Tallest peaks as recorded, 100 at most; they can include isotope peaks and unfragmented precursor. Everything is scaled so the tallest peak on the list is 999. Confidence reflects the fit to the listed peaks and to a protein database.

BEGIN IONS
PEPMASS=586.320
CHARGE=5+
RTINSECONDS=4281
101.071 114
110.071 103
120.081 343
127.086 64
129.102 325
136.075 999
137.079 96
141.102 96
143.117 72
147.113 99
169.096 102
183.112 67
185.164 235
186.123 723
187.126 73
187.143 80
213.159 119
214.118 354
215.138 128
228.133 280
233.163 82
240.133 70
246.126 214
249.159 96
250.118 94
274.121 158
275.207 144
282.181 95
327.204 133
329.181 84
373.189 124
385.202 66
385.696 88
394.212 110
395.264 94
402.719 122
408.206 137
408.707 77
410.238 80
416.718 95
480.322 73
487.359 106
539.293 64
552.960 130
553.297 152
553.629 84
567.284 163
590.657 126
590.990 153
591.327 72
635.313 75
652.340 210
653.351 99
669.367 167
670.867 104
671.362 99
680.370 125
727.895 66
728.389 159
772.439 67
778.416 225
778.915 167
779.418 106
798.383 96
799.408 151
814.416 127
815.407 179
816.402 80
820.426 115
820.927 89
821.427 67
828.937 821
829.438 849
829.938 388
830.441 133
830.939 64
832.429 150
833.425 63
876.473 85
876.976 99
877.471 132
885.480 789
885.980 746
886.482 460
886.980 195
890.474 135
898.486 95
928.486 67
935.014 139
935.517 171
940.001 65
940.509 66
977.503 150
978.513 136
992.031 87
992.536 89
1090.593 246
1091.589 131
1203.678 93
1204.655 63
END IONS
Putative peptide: QKGLQNYLNVITTNHILSNC(cam)ELVKK (prob. 0.99)
Modified residues: carbamidomethylation on C20; Monoisotopic mass: 2926.5699 Da; Share of listed intensity explained: 81%; Protein match: PX domain-containing protein kinase-like protein (PXK, Q7Z7A4); Location: 93-117; Order not fixed by the main ion series: Q1-N6, N19-E21, L22-V23
Assigned peaks: y1 (147.11), y2 (275.21), y4 (487.36), y7 (890.47), y8 (977.50), y9 (1090.59), y10 (1203.68), y11²⁺ (670.87), y12²⁺ (727.90), y13²⁺ (778.42), y14²⁺ (828.94), y14³⁺ (552.96), y15²⁺ (885.48), y15³⁺ (590.66), y16²⁺ (935.01), y17²⁺ (992.03), b6 (669.37), b7 (832.43), b7²⁺ (416.72), b21³⁺ (814.42), y1-H2O (129.10), y14-NH3²⁺ (820.43), y15-H2O²⁺ (876.47), b2-NH3 (240.13), b2-H2O²⁺ (120.08), b4-NH3 (410.24), b6-NH3 (652.34), b7-NH3 (815.41), b7-NH3²⁺ (408.21), b8-NH3 (928.49), b13-H2O²⁺ (728.39), a1 (101.07), int(VI-CO) (185.16), int(KG) (186.12), int(IT-CO) (187.14), int(VI) (213.16), int(NV) (214.12), int(IT) (215.14), int(LN) (228.13), int(LNV) (327.20), imm. H (110.07), imm. Y (136.08), imm. Y+i (137.08), int(KG)+i (187.13), b7-NH3²⁺+i (408.71), y14³⁺+i (553.30), y14³⁺+2i (553.63), y15³⁺+i (590.99), y15³⁺+2i (591.33), y11²⁺+i (671.36), y13²⁺+i (778.92), y13²⁺+2i (779.42), y14-NH3²⁺+i (820.93), y14-NH3²⁺+2i (821.43), y14²⁺+i (829.44), y14²⁺+2i (829.94), y14²⁺+3i (830.44), b7+i (833.43), y15-H2O²⁺+i (876.98), y15-H2O²⁺+2i (877.47), y15²⁺+i (885.98), y15²⁺+2i (886.48), y15²⁺+3i (886.98), y16²⁺+i (935.52), y8+i (978.51), y17²⁺+i (992.54), y9+i (1091.59)

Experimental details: The sample was obtained from Homo sapiens. The peptides result from digestion with trypsin. Fragmentation technique: HCD.